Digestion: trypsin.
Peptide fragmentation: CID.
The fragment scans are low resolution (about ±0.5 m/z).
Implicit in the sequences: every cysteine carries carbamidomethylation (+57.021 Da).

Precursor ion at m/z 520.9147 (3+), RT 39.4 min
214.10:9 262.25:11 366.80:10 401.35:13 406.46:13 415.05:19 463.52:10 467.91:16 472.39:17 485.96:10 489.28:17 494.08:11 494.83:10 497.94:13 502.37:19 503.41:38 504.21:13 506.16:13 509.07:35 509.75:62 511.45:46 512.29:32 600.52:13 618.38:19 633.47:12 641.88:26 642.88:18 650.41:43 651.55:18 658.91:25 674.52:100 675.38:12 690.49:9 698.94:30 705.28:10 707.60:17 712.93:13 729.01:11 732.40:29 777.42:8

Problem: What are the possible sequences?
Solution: FNVHDSENEQTIK - secure, 99%

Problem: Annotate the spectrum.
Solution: 650.41 y11(2+); 732.40 y6; 618.38 y5; 415.05 b7(2+); 489.28 y4; 262.25 b2; 366.80 y6(2+)

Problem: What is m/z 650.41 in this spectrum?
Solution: The ion at m/z 650.41 is y11(2+), corresponding to the last 11 residues (VHDSENEQTIK), charge 2+.

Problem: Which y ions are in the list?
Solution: y4, y5, y6 and y11.

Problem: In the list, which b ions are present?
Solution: b2 and b7.